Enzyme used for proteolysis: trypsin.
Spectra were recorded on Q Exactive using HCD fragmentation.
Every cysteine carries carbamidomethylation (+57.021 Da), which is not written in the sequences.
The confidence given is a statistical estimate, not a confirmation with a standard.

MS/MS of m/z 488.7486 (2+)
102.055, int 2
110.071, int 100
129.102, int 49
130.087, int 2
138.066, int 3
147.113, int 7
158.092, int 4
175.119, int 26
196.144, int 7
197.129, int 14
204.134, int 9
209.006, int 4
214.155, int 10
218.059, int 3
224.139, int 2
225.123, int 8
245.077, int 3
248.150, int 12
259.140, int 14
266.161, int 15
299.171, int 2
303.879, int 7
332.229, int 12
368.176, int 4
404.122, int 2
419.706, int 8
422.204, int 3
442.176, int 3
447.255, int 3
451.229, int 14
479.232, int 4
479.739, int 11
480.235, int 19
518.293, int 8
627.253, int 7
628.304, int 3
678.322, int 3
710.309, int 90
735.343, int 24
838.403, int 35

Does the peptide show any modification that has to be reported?
Nope.

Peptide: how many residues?
It contains 9 residues.

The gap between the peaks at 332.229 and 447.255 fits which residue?
Observed 115.026, residue mass 115.027, matched to aspartate (D).

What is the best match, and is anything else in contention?
  QLGCADKGK	0.99

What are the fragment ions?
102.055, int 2 unknown
110.071, int 100 unknown
129.102, int 49 y1-H2O
130.087, int 2 y1-NH3
138.066, int 3 unknown
147.113, int 7 y1
158.092, int 4 unknown
175.119, int 26 unknown
196.144, int 7 unknown
197.129, int 14 unknown
204.134, int 9 y2
209.006, int 4 unknown
214.155, int 10 a2
218.059, int 3 unknown
224.139, int 2 b2-H2O
225.123, int 8 b2-NH3
245.077, int 3 unknown
248.150, int 12 unknown
259.140, int 14 unknown
266.161, int 15 unknown
299.171, int 2 b3
303.879, int 7 unknown
332.229, int 12 y3
368.176, int 4 y7++
404.122, int 2 int. GCAD
419.706, int 8 unknown
422.204, int 3 unknown
442.176, int 3 b4-NH3
447.255, int 3 y4
451.229, int 14 unknown
479.232, int 4 unknown
479.739, int 11 precursor-H2O++
480.235, int 19 precursor-NH3++
518.293, int 8 y5
627.253, int 7 b6-H2O
628.304, int 3 unknown
678.322, int 3 y6
710.309, int 90 unknown
735.343, int 24 y7
838.403, int 35 unknown